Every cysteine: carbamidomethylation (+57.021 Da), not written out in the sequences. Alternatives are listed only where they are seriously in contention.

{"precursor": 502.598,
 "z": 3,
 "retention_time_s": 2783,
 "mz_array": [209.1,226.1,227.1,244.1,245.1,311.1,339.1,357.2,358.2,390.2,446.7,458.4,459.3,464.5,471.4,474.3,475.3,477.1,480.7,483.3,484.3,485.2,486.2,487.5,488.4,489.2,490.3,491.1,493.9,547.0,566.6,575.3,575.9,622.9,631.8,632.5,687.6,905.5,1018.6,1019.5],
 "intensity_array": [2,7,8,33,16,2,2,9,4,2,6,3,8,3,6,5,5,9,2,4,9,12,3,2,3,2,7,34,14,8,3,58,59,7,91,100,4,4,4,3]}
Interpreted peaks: y7²⁺ at 446.7; y8²⁺ +S at 490.3; y9²⁺ +L at 547.0; b2 +DQ at 244.1; b3 +L at 357.2; y4-H2O at 477.1; b2-H2O at 226.1; b3-H2O at 339.1; b2-NH3 or y2-H2O at 227.1; y10²⁺ or b10²⁺ at 575.3; y11²⁺ or b11²⁺ at 631.8
Match: DQLGLSFHLHLPE
Confidence: 99%
Close rivals: none
PTMs: none; Molecular formula: C69H104N18O20; Intensity explained: 42%

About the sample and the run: Sample details: run type: standard; material: synthetic tryptic peptide pool. Acquired on Orbitrap Fusion ETD with CID. MS2 resolution: low (0.5 m/z tolerance). Sample: chemically synthesised peptides.